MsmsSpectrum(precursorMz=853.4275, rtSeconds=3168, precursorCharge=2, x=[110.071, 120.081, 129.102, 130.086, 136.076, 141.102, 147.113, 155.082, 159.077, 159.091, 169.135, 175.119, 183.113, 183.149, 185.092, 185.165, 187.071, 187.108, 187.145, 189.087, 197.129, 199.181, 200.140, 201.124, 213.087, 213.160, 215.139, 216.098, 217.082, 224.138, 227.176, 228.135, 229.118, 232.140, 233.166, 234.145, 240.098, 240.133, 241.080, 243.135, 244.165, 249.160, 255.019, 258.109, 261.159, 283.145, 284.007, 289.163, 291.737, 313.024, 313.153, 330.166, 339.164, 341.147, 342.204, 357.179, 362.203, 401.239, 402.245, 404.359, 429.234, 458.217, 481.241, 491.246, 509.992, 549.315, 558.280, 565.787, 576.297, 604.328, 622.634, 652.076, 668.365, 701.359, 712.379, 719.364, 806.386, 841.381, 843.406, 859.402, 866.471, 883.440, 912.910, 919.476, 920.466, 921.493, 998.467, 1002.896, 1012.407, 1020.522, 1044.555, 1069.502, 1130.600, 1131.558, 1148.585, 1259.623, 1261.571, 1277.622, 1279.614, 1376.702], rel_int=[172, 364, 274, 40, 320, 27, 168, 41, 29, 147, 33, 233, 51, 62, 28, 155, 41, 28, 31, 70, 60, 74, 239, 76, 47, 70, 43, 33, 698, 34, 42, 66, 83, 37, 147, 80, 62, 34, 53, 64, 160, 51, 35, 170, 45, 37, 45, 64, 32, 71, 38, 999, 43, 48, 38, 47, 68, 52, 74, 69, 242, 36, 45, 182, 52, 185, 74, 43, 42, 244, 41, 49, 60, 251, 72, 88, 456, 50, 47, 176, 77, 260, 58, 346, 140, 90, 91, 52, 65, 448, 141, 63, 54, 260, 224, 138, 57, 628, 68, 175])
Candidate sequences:
1. SELVEQTLSDLEQSK 0.99
Modified residues: none
Calculated mass: 1704.8418 Da
Mass error: -0.8 ppm
Intensity explained: 59%
Species: Homo sapiens
Neutral mass: 1704.840 Da
Residues the ladder does not order: S1-E2
Identified fragments: 129.102 y1-18; 130.086 y1-17; 147.113 y1; 183.113 LS-18 internal; 185.165 LV-28 internal; 187.145 TL-28 internal; 189.087 a2; 197.129 TL-18 internal; 201.124 LS internal; 213.160 LV internal; 215.139 TL internal; 216.098 QS internal; 217.082 b2; 229.118 VE internal; 234.145 y2; 240.098 EQ-18 internal; 243.135 EL internal; 258.109 EQ internal; 330.166 b3; 339.164 VEQ-18 internal; 342.204 ELV internal; 357.179 VEQ internal; 362.203 y3; 401.239 a4; 429.234 b4; 491.246 y4; 558.280 b5; 565.787 y10-18^2; 604.328 y5; 719.364 y6; 806.386 y7; 883.440 b8-17; 919.476 y8; 1020.522 y9; 1131.558 y10-17; 1148.585 y10; 1259.623 y11-18; 1277.622 y11; 1376.702 y12

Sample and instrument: This sample is of Homo sapiens origin. Dissociation method: HCD.